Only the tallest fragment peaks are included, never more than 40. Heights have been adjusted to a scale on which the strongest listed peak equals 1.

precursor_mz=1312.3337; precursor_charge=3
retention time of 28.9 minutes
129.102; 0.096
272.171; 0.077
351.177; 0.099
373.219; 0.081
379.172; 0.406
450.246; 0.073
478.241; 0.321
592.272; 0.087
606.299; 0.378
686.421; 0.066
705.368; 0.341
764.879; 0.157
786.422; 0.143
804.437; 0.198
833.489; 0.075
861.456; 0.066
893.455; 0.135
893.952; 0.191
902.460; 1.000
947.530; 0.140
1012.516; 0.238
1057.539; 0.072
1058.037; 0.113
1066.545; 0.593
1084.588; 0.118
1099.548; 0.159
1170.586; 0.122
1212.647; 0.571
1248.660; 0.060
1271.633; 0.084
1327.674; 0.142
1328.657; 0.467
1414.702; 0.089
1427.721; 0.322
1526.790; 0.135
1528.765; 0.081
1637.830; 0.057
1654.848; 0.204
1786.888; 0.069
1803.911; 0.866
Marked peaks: y_11 1099.55; y_12 +L 1212.65; y_13 +D 1327.67; y_20++ 1066.55; b_7 861.46; b_17 1803.91; b_17++ 902.46; b_32++ 1654.85; y_16-H2O 1637.83; y_20-H2O++ 1057.54; y_20-NH3++ 1058.04; y_30-H2O++ 1528.77; b_17-NH3 1786.89; b_17-H2O++ 893.46; b_17-NH3++ 893.95
Plausible peptides:
#1 DKYEIVLGNTSIGLEGNLDM[Oxidation]TISKDLASSIGGDVTHR | 0.60

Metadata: Material from Prevotella intermedia ATCC 25611 = DSM 20706 was analysed. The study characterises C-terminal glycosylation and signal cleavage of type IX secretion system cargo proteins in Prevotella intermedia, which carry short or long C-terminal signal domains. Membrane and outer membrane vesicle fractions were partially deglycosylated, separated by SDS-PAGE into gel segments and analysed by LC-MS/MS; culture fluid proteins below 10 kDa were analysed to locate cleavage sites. Sample details: strain: ATCC 25611; medium: brain-heart infusion and tryptic soy broth with hemin, vitamin K and cysteine; time: 24 h growth. Digestion enzyme: trypsin. Run on Orbitrap Fusion Lumos.